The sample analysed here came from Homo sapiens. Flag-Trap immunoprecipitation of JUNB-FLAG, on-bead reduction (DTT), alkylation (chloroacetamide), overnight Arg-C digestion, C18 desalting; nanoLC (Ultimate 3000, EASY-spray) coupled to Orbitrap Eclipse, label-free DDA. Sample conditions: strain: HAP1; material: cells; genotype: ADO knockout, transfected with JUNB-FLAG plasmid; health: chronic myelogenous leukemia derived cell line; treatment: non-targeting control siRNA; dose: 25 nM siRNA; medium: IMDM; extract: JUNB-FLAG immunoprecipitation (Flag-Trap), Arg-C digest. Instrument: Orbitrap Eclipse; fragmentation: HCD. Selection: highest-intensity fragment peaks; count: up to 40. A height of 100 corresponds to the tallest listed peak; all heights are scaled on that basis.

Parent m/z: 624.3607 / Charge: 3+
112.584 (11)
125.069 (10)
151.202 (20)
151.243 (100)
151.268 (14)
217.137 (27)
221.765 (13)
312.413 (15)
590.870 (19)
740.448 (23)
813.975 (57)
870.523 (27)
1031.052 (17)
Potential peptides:
1) MLFNSVLRQPQLGVLR, probability 0.60
Observed mass: 1870.060 Da
Assigned peaks: 740.448 y13 2+, 813.975 y14 2+, 870.523 y15 2+, 217.137 a2